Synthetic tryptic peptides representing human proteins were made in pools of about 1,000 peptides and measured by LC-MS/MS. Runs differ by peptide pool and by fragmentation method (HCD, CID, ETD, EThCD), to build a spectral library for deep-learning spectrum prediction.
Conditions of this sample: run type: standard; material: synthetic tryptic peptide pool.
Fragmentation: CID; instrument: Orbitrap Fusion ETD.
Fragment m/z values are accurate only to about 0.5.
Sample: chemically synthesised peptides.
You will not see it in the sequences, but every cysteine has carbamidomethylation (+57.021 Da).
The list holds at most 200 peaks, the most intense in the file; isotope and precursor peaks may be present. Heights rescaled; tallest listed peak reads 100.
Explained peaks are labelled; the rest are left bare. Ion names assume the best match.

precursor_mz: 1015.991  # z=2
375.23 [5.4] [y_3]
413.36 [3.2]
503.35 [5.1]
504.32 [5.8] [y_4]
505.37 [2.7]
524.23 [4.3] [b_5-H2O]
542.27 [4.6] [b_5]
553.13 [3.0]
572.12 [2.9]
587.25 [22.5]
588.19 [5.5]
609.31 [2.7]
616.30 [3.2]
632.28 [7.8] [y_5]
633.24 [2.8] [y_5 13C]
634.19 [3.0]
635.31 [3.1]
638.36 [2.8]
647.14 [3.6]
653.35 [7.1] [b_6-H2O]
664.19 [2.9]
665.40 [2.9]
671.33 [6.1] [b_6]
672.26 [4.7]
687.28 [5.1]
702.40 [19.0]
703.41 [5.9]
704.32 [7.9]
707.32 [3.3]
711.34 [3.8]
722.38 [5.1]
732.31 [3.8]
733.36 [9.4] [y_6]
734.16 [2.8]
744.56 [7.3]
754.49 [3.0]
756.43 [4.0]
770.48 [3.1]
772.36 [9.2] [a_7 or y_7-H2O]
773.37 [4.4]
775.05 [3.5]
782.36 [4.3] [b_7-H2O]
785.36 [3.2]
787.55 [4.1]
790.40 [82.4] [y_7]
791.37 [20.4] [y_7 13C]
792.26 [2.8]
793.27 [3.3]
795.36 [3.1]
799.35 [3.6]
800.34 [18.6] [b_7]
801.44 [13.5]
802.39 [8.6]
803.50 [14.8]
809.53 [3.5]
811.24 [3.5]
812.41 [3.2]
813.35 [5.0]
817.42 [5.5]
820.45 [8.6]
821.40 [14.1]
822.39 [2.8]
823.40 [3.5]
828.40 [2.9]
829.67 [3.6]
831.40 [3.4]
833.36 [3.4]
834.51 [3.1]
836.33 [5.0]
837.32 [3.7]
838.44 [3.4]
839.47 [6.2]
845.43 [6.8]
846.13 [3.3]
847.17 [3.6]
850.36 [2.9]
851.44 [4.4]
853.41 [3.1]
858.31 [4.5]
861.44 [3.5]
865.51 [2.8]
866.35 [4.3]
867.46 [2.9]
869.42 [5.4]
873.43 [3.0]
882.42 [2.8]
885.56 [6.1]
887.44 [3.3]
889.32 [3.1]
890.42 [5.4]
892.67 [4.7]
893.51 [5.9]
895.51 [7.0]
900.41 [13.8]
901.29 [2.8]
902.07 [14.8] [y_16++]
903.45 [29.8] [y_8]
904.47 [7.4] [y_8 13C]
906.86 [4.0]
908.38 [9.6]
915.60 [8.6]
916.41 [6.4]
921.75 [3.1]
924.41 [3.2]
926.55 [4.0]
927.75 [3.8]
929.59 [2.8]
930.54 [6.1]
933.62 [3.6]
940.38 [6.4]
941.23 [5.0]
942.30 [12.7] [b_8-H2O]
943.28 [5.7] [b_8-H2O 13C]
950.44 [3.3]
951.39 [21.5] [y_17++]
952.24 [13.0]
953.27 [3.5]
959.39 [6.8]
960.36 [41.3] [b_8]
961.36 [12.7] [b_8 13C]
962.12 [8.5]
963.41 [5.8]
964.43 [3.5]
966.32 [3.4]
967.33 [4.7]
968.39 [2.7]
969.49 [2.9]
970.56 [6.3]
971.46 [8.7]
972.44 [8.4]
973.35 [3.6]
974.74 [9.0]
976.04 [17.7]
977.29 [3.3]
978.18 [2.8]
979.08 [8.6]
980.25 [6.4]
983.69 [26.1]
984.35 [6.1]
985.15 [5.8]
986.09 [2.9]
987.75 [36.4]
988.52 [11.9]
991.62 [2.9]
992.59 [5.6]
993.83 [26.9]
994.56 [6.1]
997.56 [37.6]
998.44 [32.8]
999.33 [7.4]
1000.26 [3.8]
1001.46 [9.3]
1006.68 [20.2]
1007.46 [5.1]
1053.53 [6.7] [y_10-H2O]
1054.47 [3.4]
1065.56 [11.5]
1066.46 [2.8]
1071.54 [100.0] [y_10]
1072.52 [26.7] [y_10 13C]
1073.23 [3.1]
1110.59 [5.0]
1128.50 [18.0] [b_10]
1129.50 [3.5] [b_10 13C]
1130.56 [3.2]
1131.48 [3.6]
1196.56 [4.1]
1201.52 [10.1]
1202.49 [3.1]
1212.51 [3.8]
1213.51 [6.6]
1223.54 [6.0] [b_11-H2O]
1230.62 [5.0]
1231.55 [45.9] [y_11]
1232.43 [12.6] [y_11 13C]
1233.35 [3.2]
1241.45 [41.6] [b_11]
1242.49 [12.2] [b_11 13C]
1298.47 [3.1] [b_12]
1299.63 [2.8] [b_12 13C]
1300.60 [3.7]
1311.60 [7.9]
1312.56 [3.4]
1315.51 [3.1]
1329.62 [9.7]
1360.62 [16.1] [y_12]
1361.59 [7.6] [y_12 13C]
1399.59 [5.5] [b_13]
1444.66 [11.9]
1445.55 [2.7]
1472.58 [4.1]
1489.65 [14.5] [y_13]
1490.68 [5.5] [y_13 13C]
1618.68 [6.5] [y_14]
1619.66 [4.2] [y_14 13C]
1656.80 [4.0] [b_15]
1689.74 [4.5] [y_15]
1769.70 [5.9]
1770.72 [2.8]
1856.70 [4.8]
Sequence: EVLAEEECPALGTQERLS
Est. probability: 99%
Share of listed intensity explained: 41%
Bonds covered: 14 of 17
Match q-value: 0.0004
Precursor neutral mass: 2029.967 Da
Stretches of unproven order: P9-A10, R16-S18